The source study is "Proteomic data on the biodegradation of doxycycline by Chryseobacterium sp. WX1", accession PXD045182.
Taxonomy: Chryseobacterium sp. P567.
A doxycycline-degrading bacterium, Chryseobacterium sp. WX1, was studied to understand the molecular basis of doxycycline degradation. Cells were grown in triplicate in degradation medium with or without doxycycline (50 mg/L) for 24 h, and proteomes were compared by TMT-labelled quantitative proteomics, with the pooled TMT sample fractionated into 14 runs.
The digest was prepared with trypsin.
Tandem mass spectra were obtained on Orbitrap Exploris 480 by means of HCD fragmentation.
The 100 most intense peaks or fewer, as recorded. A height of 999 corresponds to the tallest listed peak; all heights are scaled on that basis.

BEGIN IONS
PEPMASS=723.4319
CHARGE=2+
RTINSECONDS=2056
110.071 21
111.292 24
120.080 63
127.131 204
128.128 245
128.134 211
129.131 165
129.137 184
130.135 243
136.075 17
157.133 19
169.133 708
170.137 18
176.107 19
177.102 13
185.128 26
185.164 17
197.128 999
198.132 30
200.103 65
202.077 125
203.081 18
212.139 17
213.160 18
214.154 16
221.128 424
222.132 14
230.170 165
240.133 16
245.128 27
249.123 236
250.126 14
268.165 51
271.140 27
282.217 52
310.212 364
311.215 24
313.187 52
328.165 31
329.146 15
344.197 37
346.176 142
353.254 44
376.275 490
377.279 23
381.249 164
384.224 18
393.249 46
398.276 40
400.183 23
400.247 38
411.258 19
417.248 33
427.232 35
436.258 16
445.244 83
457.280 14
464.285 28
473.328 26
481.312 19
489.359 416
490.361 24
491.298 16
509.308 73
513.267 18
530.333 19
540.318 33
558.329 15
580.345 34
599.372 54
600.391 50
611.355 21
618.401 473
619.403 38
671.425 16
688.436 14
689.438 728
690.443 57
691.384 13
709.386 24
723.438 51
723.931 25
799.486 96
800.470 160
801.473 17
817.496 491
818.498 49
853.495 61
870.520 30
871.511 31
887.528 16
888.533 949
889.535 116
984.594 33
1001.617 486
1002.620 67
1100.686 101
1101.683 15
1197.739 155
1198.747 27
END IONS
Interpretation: TFPVIAQAELK[TMT6plex] (99%)
Chemical formula: C65[13C]4H113N14[15N]O18
Calculated mass: 1444.8493 Da
Precursor mass error: -0.0 ppm
Explained intensity: 93%
Cleavages seen: 9 of 10
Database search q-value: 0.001
Observed mass: 1444.849 Da
Order not shown by the fragments: T1-F2
Fragment ions:
120.08 Imm-F
127.13 reporter ion
128.13 reporter ion
128.13 reporter ion
129.13 reporter ion
129.14 reporter ion
130.14 reporter ion
157.13 internal IA-CO
169.13 internal PV-CO
170.14 internal PV-CO 13C
185.13 internal IA
185.16 internal VI-CO
197.13 internal PV
198.13 internal PV 13C
200.10 internal AQ
213.16 internal VI
221.13 a2
222.13 a2 13C
230.17 intact tag
245.13 internal FP
249.12 b2
250.13 b2 13C
271.14 internal AQA
310.21 internal PVI
311.22 internal PVI 13C
313.19 internal IAQ
328.17 b3-H2O
329.15 internal QAE
344.20 internal FPV
346.18 b3
376.28 y1
377.28 y1 13C
381.25 internal PVIA
384.22 internal IAQA
400.18 internal AQAE
400.25 y5-H2O++
417.25 a4
427.23 b4-H2O
436.26 y6-NH3++
445.24 b4
457.28 internal FPVI
489.36 y2
490.36 y2 13C
509.31 internal PVIAQ
530.33 a5
540.32 b5-H2O
558.33 b5
580.35 internal PVIAQA
599.37 y9++
600.39 y3-H2O
611.36 b6-H2O
618.40 y3
619.40 y3 13C
671.43 y4-H2O
689.44 y4
690.44 y4 13C
799.49 y5-H2O
800.47 y5-NH3
801.47 y5-NH3 13C
817.50 y5
818.50 y5 13C
870.52 y6-H2O
871.51 y6-NH3
888.53 y6
889.54 y6 13C
984.59 y7-NH3
1001.62 y7
1002.62 y7 13C
1100.69 y8
1101.68 y8 13C
1197.74 y9
1198.75 y9 13C